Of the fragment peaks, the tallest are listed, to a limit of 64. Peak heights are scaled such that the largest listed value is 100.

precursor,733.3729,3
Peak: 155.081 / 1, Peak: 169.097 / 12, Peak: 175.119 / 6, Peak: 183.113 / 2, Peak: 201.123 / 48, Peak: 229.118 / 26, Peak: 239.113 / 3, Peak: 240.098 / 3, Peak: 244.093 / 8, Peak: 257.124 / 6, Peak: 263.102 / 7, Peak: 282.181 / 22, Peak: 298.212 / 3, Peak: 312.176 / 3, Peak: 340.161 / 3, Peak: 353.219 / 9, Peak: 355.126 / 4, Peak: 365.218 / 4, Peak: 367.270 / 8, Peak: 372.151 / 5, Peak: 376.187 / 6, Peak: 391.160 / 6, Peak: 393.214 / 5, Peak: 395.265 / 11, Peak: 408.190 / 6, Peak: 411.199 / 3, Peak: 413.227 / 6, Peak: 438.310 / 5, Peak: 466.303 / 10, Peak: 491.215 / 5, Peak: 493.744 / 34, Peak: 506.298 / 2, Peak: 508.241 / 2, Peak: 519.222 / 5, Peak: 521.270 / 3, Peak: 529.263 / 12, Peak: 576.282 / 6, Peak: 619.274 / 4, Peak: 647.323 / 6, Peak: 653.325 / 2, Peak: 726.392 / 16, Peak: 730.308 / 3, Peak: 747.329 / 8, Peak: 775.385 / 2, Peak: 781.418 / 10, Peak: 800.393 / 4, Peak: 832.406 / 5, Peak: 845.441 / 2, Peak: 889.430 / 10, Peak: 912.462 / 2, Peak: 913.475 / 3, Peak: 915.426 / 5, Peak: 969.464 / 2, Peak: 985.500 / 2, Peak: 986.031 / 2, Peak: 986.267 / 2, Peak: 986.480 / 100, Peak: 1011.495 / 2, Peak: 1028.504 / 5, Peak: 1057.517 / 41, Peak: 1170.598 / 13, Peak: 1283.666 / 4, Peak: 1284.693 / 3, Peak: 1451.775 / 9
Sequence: none found

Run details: The proteins were cleaved with trypsin. Peptides were fragmented with HCD and the spectra were recorded on Q Exactive.